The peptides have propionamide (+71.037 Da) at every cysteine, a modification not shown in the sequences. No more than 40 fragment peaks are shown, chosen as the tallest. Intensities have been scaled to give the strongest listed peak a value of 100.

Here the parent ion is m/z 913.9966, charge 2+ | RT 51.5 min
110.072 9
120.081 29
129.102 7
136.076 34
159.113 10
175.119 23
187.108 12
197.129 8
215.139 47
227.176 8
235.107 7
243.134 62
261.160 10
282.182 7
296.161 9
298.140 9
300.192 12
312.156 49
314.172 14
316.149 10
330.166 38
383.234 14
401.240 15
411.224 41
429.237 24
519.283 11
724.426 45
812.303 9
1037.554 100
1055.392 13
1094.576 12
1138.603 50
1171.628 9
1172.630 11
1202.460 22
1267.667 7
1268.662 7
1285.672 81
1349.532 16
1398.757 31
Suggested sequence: LESVIFTPTDWHLLR
Match probability: 99%
Mods: none
Elemental formula: C86H131N21O23
Calculated mass: 1825.9727 Da
Error: +3.3 ppm
Intensity explained: 80%
Assignments:
110.072 9 immonium H
120.081 29 immonium F
129.102 7 n/a
136.076 34 n/a
159.113 10 SV-CO internal
175.119 23 y1
187.108 12 SV internal
197.129 8 n/a
215.139 47 a2
227.176 8 LL internal
235.107 7 n/a
243.134 62 b2
261.160 10 IF internal
282.182 7 SVI-H2O internal
296.161 9 n/a
298.140 9 ESV-H2O internal
300.192 12 SVI internal
312.156 49 b3-H2O
314.172 14 n/a
316.149 10 ESV internal
330.166 38 b3
383.234 14 n/a
401.240 15 a4
411.224 41 b4-H2O
429.237 24 b4
519.283 11 y8++
724.426 45 y5
812.303 9 n/a
1037.554 100 y8
1055.392 13 n/a
1094.576 12 n/a
1138.603 50 y9
1171.628 9 n/a
1172.630 11 n/a
1202.460 22 n/a
1267.667 7 y10-H2O
1268.662 7 y10-H2O isotope
1285.672 81 y10
1349.532 16 n/a
1398.757 31 y11

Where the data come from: The digestion used trypsin. MS/MS acquired on Q Exactive.